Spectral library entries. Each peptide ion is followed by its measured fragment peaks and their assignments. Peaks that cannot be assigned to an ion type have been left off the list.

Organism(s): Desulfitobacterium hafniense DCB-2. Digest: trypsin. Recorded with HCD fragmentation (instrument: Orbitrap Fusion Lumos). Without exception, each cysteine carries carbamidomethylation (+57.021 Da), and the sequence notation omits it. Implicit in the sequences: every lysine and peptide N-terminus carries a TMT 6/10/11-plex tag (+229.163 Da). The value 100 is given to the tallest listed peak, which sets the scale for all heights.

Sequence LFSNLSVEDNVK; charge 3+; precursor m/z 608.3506
120.08	25	immonium F
230.17	59	tag ion
343.26	11	b1
376.28	100	y1
475.35	12	y2
490.32	13	b2
559.35	5	b3-H2O
577.36	10	b3
589.39	12	y3
663.41	6	a4
691.40	43	b4
704.42	10	y4
804.48	11	b5
833.46	9	y5
873.51	19	b6-H2O
891.52	15	b6
Reliability: confident

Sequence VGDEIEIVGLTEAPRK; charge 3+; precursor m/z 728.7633
102.06	6	immonium E
215.14	8	int(LT)
230.17	85	tag ion
243.13	8	int(EI)
301.25	18	a1
302.10	14	int(GDE)
306.71	11	y3-NH3++
315.22	6	y3++
329.24	19	b1
350.74	26	y4++
376.28	27	y1
386.26	6	b2
415.18	6	int(GDEI)
501.29	52	b3
550.84	7	y8++
600.37	8	y9++
602.34	8	a4
612.41	39	y3-NH3
629.43	10	y3
630.33	48	b4
656.91	10	y10++
657.42	10	y10++ 13C
683.44	18	y4-NH3
700.47	15	y4
715.42	9	a5
721.44	9	y11++
743.42	39	b5
777.98	6	y12++
778.48	9	y12++ 13C
812.49	8	y5-NH3
829.51	8	y5
842.50	13	y13++
844.47	11	a6
872.46	100	b6
913.53	11	y6-NH3
928.52	13	y15++
929.03	19	y15++ 13C
930.56	22	y6
957.55	6	a7
985.55	39	b7
1043.64	9	y7
1083.64	15	y8-NH3
1084.62	17	b8
1100.67	56	y8
1141.64	18	b9
1182.71	6	y9-NH3
1199.74	38	y9
1312.82	15	y10
1441.86	14	y11
1442.87	15	y11 13C
Reliability: confident

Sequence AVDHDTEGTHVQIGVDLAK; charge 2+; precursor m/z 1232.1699
110.07	18	immonium H
230.17	84	tag ion
237.14	5	int(HV)
253.09	10	int(DH)
273.21	18	a1
296.14	6	int(GTH)
301.21	37	b1
372.28	9	a2
376.28	46	y1
400.28	23	b2
447.31	26	y2
515.31	100	b3
560.40	49	y3
569.27	5	b9-H2O++
624.37	6	a4
646.81	9	b10++
652.36	15	b4
675.43	19	y4
767.39	55	b5
774.50	6	y5
831.52	34	y6
868.44	10	b6
944.60	18	y7
969.49	6	a7
997.48	16	b7
1054.51	11	b8
1055.64	12	y8-NH3
1072.66	15	y8
1127.56	10	a9
1137.54	17	b9-H2O
1155.55	13	b9
1171.73	8	y9
1172.73	9	y9 13C
1264.62	10	a10
1265.62	11	a10 13C
1274.60	7	b10-H2O
1275.60	8	b10-H2O 13C
1292.61	16	b10
1293.61	19	b10 13C
1308.79	6	y10
1309.79	7	y10 13C
1391.68	6	b11
1392.68	7	b11 13C
1519.74	5	b12
1520.74	9	b12 13C
Reliability: confident

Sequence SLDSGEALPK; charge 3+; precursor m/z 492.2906
102.06	5	immonium E
187.07	5	int(GE)
230.17	14	tag ion
237.17	19	y2++
274.10	1	int(SGE)
317.20	4	b1
376.28	27	y1
402.29	1	a2
430.29	6	b2
473.33	100	y2
545.32	21	b3
586.42	2	y3
604.35	1	a4
614.34	3	b4-H2O
632.35	10	b4
657.45	1	y4
661.38	2	a5
671.36	3	b5-H2O
689.37	25	b5
790.42	17	a6
800.40	2	b6-H2O
818.41	58	b6
861.46	7	a7
889.45	27	b7
Reliability: confident